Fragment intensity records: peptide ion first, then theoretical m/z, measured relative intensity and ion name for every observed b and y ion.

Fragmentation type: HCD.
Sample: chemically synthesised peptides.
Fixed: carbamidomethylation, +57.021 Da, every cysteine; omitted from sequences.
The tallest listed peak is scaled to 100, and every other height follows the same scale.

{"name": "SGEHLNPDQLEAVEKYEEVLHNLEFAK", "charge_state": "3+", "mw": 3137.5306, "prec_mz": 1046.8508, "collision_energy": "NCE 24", "msms": [[411.162, 50, "b4"], [524.246, 75, "b5"], [638.289, 75, "b6"], [1251.132, 100, "y21^2+"], [1308.153, 75, "y22^2+"]]}

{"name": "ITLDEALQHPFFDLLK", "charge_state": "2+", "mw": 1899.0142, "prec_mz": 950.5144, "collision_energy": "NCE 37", "msms": [[147.113, 49, "y1"], [215.139, 69, "b2"], [260.197, 34, "y2"], [328.223, 3, "b3"], [373.281, 23, "y3"], [443.250, 17, "b4"], [488.308, 18, "y4"], [508.782, 2, "y8^2+"], [572.293, 5, "b5"], [635.376, 20, "y5"], [643.330, 23, "b6"], [756.414, 4, "b7"], [782.445, 14, "y6"], [843.448, 2, "y14^2+"], [879.497, 100, "y7"], [884.472, 4, "b8"], [1016.556, 22, "y8"], [1021.531, 11, "b9"], [1144.615, 4, "y9"], [1257.699, 9, "y10"], [1328.736, 7, "y11"], [1457.779, 3, "y12"], [1527.748, 7, "b13"], [1572.806, 5, "y13"], [1640.832, 2, "b14"], [1685.890, 2, "y14"]]}

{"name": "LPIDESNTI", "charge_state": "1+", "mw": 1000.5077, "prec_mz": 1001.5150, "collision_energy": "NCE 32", "msms": [[211.144, 100, "b2"], [233.150, 9, "y2"], [324.228, 23, "b3"], [347.193, 4, "y3"], [434.225, 3, "y4"], [439.255, 100, "b4"], [563.267, 2, "y5"], [568.298, 83, "b5"], [655.330, 41, "b6"], [678.294, 7, "y6"], [769.373, 33, "b7"], [870.420, 38, "b8"], [888.431, 38, "y8"]]}

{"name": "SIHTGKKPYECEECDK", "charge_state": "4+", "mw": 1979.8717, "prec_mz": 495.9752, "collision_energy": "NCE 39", "msms": [[147.113, 63, "y1"], [169.595, 1, "b3^2+"], [201.123, 15, "b2"], [262.140, 75, "y2"], [338.182, 51, "b3"], [376.724, 3, "b7^2+"], [422.170, 100, "y3"], [439.230, 22, "b4"], [496.251, 18, "b5"], [506.782, 4, "b9^2+"], [551.213, 57, "y4"], [571.304, 7, "b10^2+"], [624.346, 9, "b6"], [651.319, 4, "b11^2+"], [680.256, 33, "y5"], [752.441, 4, "b7"], [840.286, 22, "y6"], [969.329, 7, "y7"], [1132.392, 4, "y8"], [1229.445, 12, "y9"]]}

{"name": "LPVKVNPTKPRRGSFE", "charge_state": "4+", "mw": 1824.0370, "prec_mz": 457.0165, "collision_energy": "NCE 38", "msms": [[148.060, 3, "y1"], [211.144, 4, "b2"], [295.129, 2, "y2"], [392.216, 6, "y10^3+"], [424.722, 5, "y7^2+"], [488.770, 6, "y8^2+"], [505.951, 14, "y13^3+"], [538.974, 5, "y14^3+"], [539.294, 14, "y9^2+"], [571.325, 9, "y15^3+"], [587.820, 53, "y10^2+"], [595.283, 3, "y5"], [644.841, 49, "y11^2+"], [694.376, 99, "y12^2+"], [758.423, 100, "y13^2+"], [807.957, 38, "y14^2+"], [848.437, 2, "y7"], [1174.633, 2, "y10"]]}

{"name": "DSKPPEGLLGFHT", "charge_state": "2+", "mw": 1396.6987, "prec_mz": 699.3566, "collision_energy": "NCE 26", "msms": [[203.066, 1, "b2"], [257.124, 10, "y2"], [331.161, 17, "b3"], [404.193, 1, "y3"], [428.214, 7, "b4"], [461.214, 5, "y4"], [485.753, 2, "y9^2+"], [525.267, 11, "b5"], [534.280, 77, "y10^2+"], [574.298, 3, "y5"], [598.327, 18, "y11^2+"], [639.828, 20, "b12^2+"], [641.843, 25, "y12^2+"], [654.309, 3, "b6"], [744.404, 5, "y7"], [824.415, 1, "b8"], [873.446, 2, "y8"], [937.499, 2, "b9"], [970.499, 16, "y9"], [1067.552, 100, "y10"], [1141.589, 6, "b11"]]}

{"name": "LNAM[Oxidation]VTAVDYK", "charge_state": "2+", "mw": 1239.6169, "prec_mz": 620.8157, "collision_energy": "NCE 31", "msms": [[147.113, 36, "y1"], [228.134, 90, "b2"], [299.171, 42, "b3"], [310.176, 89, "y2"], [425.203, 43, "y3"], [446.207, 17, "b4"], [471.734, 6, "y8^2+"], [507.252, 11, "y9^2+"], [524.271, 22, "y4"], [545.275, 7, "b5"], [564.274, 7, "y10^2+"], [595.309, 32, "y5"], [696.356, 100, "y6"], [717.360, 5, "b7"], [795.425, 89, "y7"], [816.428, 2, "b8"], [931.455, 3, "b9"], [942.460, 37, "y8"], [1013.497, 56, "y9"], [1127.540, 12, "y10"]]}

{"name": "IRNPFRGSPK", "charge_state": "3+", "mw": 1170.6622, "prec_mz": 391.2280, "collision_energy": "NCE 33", "msms": [[147.113, 26, "y1"], [244.166, 14, "y2"], [270.192, 8, "b2"], [384.235, 22, "b3"], [388.219, 2, "y4"], [392.732, 10, "b6^2+"], [394.724, 4, "y7^2+"], [421.243, 18, "b7^2+"], [464.759, 100, "b8^2+"], [513.286, 6, "b9^2+"], [544.320, 2, "y5"], [628.357, 4, "b5"]]}

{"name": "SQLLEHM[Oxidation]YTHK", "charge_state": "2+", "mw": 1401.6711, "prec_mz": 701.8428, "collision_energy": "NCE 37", "msms": [[147.113, 8, "y1"], [216.098, 100, "b2"], [284.172, 17, "y2"], [329.182, 35, "b3"], [385.219, 8, "y3"], [416.692, 3, "y6^2+"], [442.266, 2, "b4"], [548.283, 10, "y4"], [571.309, 2, "b5"], [594.298, 2, "y9^2+"], [695.318, 5, "y5"], [708.367, 5, "b6"], [832.377, 7, "y6"], [855.403, 3, "b7"], [961.420, 5, "y7"], [1018.466, 2, "b8"], [1074.504, 5, "y8"]]}

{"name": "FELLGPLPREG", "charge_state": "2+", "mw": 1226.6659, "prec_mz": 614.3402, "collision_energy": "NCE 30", "msms": [[277.118, 89, "b2"], [334.690, 3, "y6^2+"], [361.183, 1, "y3"], [363.201, 4, "y7^2+"], [390.202, 46, "b3"], [419.743, 1, "y8^2+"], [458.236, 17, "y4"], [476.285, 2, "y9^2+"], [503.286, 2, "b4"], [540.806, 2, "y10^2+"], [560.308, 2, "b5"], [571.320, 1, "y5"], [668.373, 45, "y6"], [725.394, 100, "y7"], [838.478, 37, "y8"], [951.562, 19, "y9"], [1080.605, 4, "y10"]]}